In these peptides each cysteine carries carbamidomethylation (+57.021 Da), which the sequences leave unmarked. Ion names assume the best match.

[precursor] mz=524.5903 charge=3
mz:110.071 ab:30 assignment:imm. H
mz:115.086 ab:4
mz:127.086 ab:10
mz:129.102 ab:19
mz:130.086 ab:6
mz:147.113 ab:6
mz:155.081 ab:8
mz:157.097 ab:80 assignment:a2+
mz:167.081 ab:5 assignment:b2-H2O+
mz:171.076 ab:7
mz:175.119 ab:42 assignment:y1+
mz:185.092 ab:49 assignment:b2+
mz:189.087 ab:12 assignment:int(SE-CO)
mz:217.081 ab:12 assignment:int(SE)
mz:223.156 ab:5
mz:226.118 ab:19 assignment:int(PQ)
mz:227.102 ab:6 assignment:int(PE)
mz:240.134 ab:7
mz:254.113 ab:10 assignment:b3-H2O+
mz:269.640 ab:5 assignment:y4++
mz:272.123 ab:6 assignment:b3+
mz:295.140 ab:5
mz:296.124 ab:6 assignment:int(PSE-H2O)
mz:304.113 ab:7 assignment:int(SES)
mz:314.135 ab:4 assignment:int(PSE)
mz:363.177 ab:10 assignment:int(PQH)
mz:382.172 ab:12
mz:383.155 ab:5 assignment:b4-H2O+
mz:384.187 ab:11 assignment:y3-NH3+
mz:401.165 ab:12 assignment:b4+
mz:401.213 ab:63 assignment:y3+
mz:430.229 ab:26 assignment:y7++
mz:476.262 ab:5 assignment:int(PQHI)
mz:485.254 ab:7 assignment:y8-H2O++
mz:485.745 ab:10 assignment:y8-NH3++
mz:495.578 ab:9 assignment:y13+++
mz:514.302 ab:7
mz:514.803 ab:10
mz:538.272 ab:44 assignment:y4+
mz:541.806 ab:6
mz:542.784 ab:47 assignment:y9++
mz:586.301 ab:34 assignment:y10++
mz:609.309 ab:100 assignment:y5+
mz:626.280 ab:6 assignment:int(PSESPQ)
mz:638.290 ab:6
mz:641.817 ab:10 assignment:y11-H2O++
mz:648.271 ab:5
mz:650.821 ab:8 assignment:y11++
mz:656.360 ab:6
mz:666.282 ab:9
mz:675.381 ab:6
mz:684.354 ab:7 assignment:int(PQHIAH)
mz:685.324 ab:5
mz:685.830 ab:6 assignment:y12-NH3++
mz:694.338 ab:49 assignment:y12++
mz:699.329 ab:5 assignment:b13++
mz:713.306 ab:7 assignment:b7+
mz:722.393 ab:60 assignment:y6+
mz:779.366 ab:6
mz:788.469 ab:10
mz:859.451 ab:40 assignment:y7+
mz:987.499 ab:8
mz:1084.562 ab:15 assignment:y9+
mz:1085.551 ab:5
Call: SPSESPQHIAHPER
Reliability: 99%
Modified residues: none
Intensity explained: 83%
Bond coverage: 11 of 13
Taxon: Homo sapiens
Residues whose order the peaks leave open: P6-Q7, P12-E13

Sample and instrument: The sample was prepared from Homo sapiens. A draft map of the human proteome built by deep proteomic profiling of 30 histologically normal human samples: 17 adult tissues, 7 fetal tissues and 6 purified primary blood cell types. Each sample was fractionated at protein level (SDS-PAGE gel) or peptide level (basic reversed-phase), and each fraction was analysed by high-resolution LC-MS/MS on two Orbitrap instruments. Experimental condition: clinical group: histologically normal; time: adult; material: CD8+ T cells; extract: basic reversed-phase peptide fractionation; method: basic reversed-phase fractionation, LTQ Orbitrap Elite; fraction: 16. The enzyme used for digestion was trypsin. Fragmented using HCD.